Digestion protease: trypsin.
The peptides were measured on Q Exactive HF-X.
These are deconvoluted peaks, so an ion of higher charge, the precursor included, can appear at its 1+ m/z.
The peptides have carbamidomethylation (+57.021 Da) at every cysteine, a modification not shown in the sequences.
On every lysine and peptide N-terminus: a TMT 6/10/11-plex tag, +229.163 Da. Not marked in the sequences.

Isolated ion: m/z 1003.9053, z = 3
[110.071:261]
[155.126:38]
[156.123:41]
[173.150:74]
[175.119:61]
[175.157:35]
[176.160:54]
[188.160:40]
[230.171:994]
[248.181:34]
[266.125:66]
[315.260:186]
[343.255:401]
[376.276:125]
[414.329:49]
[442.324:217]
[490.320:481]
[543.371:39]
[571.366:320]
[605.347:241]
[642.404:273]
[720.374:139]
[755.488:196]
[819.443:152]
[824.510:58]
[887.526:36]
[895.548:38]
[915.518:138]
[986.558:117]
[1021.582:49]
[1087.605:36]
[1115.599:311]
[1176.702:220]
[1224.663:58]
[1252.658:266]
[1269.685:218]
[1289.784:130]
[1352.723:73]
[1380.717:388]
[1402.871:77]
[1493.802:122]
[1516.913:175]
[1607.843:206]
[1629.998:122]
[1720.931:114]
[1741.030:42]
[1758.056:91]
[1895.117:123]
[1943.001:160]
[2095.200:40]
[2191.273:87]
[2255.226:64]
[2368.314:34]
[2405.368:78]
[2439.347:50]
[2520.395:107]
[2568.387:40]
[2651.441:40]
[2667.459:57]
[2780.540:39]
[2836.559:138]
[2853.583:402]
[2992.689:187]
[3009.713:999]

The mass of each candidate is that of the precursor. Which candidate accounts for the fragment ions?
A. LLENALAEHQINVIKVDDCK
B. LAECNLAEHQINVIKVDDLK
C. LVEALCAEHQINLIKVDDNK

C fits best.

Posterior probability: 0.99
Peak assignments: {"110.071": "imm(H)", "230.171": "cleaved tag", "266.125": "int HQ", "315.260": "a1", "343.255": "b1", "376.276": "y1", "414.329": "a2", "442.324": "b2", "490.320": "y2", "543.371": "a3", "571.366": "b3", "605.347": "y3", "642.404": "b4", "720.374": "y4", "755.488": "b5", "819.443": "y5", "887.526": "a6", "915.518": "b6", "986.558": "b7", "1087.605": "a8", "1115.599": "b8", "1176.702": "y6", "1224.663": "a9", "1252.658": "b9", "1289.784": "y7", "1352.723": "a10", "1380.717": "b10", "1402.871": "y8", "1493.802": "b11", "1516.913": "y9", "1607.843": "b12", "1629.998": "y10", "1720.931": "b13", "1741.030": "y11-NH3", "1758.056": "y11", "1895.117": "y12", "2095.200": "y14", "2191.273": "b15", "2255.226": "y15", "2368.314": "y16", "2405.368": "b17", "2439.347": "y17", "2520.395": "b18", "2568.387": "y18", "2667.459": "y19", "3009.713": "precursor"}